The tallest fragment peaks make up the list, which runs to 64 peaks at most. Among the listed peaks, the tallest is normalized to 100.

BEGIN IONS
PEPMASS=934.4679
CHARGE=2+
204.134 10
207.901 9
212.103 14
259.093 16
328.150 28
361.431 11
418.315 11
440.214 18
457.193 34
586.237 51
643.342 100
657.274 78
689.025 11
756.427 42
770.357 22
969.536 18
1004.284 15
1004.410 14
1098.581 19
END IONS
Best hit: (fo)-GEIEEAIENVLPNVEGK
ID confidence: strong
Chemical formula: C80H130N20O31 | Calculated mass: 1866.9211 Da | Precursor error: +0.1 ppm | Intensity explained: 87% | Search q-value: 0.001 | Protein's organism: Saccharomyces cerevisiae | Precursor neutral mass: 1866.921 Da | Stretches of unproven order: G1-I3, N9-V10, P12-E15, G16-K17
Identified fragments: 204.134 y2, 212.103 internal-PN, 259.093 internal-EE, 328.150 b3, 440.214 internal-PNVE, 457.193 b4, 586.237 b5, 643.342 y6, 657.274 b6, 756.427 y7, 770.357 b7, 969.536 y9, 1098.581 y10

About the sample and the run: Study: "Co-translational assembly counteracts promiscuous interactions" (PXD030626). The sample derives from Saccharomyces cerevisiae. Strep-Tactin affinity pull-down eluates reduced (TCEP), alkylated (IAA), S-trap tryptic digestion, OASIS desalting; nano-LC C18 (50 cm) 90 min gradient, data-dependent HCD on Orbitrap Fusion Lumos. The sample: material: affinity pull-down eluate. Cleavage enzyme: trypsin. The instrument used was Orbitrap Fusion Lumos. Multiply charged fragments may be listed at their singly charged m/z, since the data were charge-deconvoluted.